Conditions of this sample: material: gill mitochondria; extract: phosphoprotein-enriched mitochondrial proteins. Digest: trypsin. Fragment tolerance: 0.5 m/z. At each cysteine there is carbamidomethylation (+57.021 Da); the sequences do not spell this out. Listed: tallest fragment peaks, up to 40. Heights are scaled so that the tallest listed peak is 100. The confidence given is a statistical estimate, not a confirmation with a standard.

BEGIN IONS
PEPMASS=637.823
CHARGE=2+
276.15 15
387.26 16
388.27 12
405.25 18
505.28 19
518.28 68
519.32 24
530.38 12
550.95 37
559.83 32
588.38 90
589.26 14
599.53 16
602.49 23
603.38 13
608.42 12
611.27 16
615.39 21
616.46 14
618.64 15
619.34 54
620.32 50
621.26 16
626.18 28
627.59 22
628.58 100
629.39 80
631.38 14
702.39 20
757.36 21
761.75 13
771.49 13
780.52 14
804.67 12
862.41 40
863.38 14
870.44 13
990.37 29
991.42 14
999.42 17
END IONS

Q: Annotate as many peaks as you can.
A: 276.15 [y2 +EK]; 405.25 [y3 +E]; 518.28 [y4 +L]; 631.38 [y5 +I]; 702.39 [y6 +A]; 862.41 [y7 +C]; 990.37 [y8 +Q]; 559.83 [y9^2 +Q]; 588.38 [y10^2 +G]; 757.36 [b7]; 870.44 [b8 +L]; 999.42 [b9 +E]; 550.95 [y9-H2O^2]; 626.18 [b6-H2O]; 628.58 [precursor-H2O^2]; 519.32 [y4+i]; 863.38 [y7+i]; 991.42 [y8+i]

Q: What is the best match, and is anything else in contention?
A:
- VGQQCAILEEK (prob. 99%)

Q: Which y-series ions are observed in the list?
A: y2, y3, y4, y5, y6, y7, y8, y9 and y10.

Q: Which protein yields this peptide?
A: Tripartite motif-containing protein 56 (CGI_10027034, K1QI86), residues 369 to 379.

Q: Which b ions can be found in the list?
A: b7, b8 and b9.